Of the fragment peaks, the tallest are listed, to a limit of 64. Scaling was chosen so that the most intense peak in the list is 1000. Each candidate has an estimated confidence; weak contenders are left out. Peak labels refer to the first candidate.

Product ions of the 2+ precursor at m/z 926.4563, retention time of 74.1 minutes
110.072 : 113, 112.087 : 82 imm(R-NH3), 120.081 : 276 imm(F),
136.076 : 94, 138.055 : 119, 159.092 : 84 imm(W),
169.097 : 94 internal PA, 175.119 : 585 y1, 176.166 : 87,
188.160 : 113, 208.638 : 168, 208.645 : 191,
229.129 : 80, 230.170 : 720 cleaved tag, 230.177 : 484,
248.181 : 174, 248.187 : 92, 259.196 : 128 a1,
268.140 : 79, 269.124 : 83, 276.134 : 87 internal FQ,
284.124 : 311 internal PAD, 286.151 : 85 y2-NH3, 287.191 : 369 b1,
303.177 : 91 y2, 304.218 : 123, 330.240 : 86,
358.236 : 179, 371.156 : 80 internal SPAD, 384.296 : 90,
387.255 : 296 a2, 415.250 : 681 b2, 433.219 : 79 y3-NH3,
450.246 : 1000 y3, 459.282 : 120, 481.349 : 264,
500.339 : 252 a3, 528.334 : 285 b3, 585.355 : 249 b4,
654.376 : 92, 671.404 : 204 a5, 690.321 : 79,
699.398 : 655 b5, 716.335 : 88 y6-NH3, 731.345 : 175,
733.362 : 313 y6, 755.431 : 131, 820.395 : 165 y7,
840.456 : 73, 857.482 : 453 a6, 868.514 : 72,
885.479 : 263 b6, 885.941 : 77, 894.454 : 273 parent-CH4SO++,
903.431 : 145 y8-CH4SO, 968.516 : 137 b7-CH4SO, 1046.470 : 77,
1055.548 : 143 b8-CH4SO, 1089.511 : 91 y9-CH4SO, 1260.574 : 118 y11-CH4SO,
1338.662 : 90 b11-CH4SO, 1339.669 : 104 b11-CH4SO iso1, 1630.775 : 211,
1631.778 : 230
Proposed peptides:
- (tmt)-GQLGNWM(ox)SPADFQR [high, 99%]
PTMs: a TMT 6/10/11-plex tag on the N-terminus and oxidation on M7; Formula: C78[13C]4H123N22[15N]O24S; Monoisotopic mass: 1850.8937 Da; Share of listed intensity explained: 70%; Bonds covered: 11 of 13; Source protein: Phosphoenolpyruvate carboxykinase [GTP], mitochondrial (PCK2, Q16822); Location: 129-142; Observed mass: 1850.898 Da; Stretches of unproven order: P9-D11

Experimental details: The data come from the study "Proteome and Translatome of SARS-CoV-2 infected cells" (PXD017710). This sample is of Homo sapiens origin. Experimental condition: run type: fraction series; material: cells; fraction: 6. Proteolytic enzyme: trypsin. Data were collected with HCD fragmentation on Q Exactive HF.